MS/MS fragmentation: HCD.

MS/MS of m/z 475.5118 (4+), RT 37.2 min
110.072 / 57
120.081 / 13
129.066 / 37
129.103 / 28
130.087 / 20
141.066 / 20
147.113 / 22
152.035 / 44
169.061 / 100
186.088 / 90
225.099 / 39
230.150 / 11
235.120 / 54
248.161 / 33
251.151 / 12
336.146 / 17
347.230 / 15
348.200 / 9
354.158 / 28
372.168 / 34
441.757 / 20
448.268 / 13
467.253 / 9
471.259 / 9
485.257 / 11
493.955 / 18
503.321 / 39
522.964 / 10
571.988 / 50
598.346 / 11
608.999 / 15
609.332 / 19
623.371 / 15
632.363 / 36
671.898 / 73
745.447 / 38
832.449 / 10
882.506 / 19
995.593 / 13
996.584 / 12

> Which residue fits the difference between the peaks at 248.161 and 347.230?
The gap is 99.069, which matches valine (V), residue mass 99.068.

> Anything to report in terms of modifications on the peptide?
No, none.

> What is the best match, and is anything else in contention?
GQFSHPHILHLEGVVTK
Match confidence: 99%

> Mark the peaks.
110.072: imm. H | 120.081: imm. F | 129.103: y1-H2O | 130.087: y1-NH3 | 147.113: y1 | 169.061: b2-NH3 | 186.088: b2 | 225.099: int. SH | 230.150: y2-H2O | 235.120: int. HP | 248.161: y2 | 251.151: int. HI | 347.230: y3 | 354.158: int. FSH-H2O | 372.168: int. FSH | 441.757: y8++ | 448.268: y12+++ | 471.259: parent-NH3++++ | 493.955: y13+++ | 503.321: y5 | 522.964: y14+++ | 571.988: y15+++ | 598.346: int. PHILH | 623.371: y11++ | 632.363: y6 | 671.898: y12++ | 745.447: y7 | 882.506: y8 | 995.593: y9

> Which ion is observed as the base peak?
m/z 169.061 = b2-NH3; the first 2 residues (GQ), charge 1+ after loss of ammonia.

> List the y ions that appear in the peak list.
y1, y2, y3, y5, y6, y7, y8, y9, y11, y12, y13, y14 and y15.

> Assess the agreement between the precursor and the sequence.
Calc. m/z 475.5113, error +1.0 ppm.